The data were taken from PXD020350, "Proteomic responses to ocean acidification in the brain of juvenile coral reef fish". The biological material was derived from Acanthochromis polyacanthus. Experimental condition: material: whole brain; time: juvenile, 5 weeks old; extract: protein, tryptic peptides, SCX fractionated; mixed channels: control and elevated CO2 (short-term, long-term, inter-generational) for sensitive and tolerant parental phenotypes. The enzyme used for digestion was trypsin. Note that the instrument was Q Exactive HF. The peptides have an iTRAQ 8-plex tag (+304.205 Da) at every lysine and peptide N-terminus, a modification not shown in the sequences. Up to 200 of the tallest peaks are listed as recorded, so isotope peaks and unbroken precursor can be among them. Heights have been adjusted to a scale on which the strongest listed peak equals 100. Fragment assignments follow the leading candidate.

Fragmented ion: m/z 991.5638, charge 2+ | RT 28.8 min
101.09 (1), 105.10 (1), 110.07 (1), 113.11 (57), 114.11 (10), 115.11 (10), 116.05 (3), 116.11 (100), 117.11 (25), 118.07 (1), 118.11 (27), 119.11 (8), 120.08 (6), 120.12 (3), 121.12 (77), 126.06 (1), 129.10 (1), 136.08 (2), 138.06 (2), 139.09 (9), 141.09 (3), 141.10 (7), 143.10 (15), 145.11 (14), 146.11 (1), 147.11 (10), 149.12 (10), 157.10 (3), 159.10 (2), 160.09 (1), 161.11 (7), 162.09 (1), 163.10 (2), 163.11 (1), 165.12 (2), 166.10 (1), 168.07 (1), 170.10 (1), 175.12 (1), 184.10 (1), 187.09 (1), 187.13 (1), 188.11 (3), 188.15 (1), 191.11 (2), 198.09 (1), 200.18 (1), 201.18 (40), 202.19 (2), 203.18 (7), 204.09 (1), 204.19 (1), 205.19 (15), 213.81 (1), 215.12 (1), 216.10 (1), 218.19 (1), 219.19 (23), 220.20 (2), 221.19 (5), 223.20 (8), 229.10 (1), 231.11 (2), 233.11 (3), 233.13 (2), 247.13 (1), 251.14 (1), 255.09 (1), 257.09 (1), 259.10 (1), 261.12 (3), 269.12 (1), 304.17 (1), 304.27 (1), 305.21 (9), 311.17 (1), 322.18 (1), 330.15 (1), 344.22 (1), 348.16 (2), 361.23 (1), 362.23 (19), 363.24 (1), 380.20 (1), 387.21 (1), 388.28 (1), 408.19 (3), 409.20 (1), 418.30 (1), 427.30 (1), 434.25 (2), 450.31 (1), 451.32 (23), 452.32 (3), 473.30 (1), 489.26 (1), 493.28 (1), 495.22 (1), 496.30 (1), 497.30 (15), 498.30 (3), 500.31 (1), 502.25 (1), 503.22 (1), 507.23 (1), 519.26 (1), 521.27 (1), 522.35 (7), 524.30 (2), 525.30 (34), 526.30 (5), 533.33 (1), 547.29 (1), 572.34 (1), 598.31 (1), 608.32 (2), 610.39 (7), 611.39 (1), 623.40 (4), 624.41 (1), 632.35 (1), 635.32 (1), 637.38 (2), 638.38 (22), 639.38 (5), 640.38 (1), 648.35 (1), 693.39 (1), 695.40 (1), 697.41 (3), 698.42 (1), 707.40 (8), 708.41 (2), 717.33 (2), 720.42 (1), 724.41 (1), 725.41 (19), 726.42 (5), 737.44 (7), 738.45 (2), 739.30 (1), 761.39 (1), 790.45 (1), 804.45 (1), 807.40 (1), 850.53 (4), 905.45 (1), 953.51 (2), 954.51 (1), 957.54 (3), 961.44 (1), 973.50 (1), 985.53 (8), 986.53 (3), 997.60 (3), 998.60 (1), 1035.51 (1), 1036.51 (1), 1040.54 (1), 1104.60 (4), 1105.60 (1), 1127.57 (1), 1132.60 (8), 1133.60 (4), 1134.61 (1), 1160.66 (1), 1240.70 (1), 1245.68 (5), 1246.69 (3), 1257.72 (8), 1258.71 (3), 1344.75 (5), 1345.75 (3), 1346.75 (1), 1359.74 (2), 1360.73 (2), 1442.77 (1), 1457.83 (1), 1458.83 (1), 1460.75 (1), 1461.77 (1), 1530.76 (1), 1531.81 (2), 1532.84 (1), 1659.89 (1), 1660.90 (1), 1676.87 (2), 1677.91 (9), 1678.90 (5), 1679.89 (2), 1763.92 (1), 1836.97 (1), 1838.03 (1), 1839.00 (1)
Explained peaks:
mz,ion
116.11,reporter
121.12,reporter
113.11,reporter
525.30,b2
118.11,reporter
117.11,reporter
451.32,y1
638.38,b3
362.23,b1
725.41,b4
497.30,a2
115.11,reporter
114.11,reporter
305.21,cleaved tag
1257.72,y8
119.11,reporter
707.40,b4-H2O
1132.60,b7
985.53,b6
737.44,y4
610.39,a3
522.35,y2
526.30,b2 isotope
726.42,b4 isotope
639.38,b3 isotope
1344.75,y9
1245.68,b8
623.40,y3
1133.60,b7 isotope
850.53,y5
1104.60,a7
408.19,PYF internal
1258.71,y8 isotope
1345.75,y9 isotope
120.12,reporter
957.54,a6
498.30,a2 isotope
261.12,PY internal
986.53,b6 isotope
697.41,a4
1246.69,b8 isotope
997.60,y6
136.08,Y immonium
708.41,b4-H2O isotope
738.45,y4 isotope
1360.73,b9 isotope
1359.74,b9
348.16,SPY internal
1531.81,b11
611.39,a3 isotope
363.24,b1 isotope
1457.83,y10
216.10,NT internal
624.41,y3 isotope
1460.75,b10
521.27,PYFI internal
698.42,a4 isotope
720.42,y4-NH3
1105.60,a7 isotope
1442.77,b10-H2O
635.32,PYFIN internal
198.09,NT-H2O internal
1458.83,y10 isotope
804.45,b5-H2O
1160.66,y7
1134.61,b7 2nd isotope
495.22,SPYF internal
1346.75,y9 2nd isotope
998.60,y6 isotope
1240.70,y8-NH3
409.20,PYF internal isotope
640.38,b3 2nd isotope
Top candidate: GYISPYFINTAK
Confidence: very strong
Next best: none close
PTMs: only the fixed ones
Formula: C80[13C]14H144N20[15N]2O24
Theoretical neutral mass: 1981.1134 Da
Error: -0.2 ppm
Intensity explained: 68%
Neutral mass: 1981.113 Da
Order taken from the database: none